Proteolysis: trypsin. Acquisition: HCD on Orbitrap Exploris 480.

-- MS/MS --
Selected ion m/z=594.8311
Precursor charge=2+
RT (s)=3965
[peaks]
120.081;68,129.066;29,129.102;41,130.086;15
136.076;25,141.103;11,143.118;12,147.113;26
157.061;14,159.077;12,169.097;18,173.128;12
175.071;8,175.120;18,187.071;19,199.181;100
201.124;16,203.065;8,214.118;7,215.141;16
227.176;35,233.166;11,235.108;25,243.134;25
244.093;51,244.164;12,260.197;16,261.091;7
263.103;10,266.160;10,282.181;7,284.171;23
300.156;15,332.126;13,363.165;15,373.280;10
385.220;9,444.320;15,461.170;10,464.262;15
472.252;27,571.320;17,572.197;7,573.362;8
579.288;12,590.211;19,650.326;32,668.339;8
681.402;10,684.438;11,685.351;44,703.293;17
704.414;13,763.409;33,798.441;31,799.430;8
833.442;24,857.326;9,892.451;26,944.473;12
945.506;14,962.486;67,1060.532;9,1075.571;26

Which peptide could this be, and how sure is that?
ILEEMEAILK, near certain, 99%

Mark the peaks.
y1 at 147.113; y2 at 260.197; y3 at 373.280; y4 at 444.320; y5 at 573.362; y7 at 833.442; y8 at 962.486; y9 at 1075.571; b2 at 227.176; y1-H2O at 129.102; y1-NH3 at 130.086; y8-H2O at 944.473; a2 at 199.181; int. MEA at 332.126; int. EMEA at 461.170

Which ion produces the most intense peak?
The ion at m/z 199.181 is a2, corresponding to the first 2 residues (IL), charge 1+, minus CO.

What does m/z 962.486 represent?
The peak at m/z 962.486 comes from y8, that is, the last 8 residues (EEMEAILK), charge 1+.

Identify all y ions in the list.
y1, y2, y3, y4, y5, y7, y8 and y9.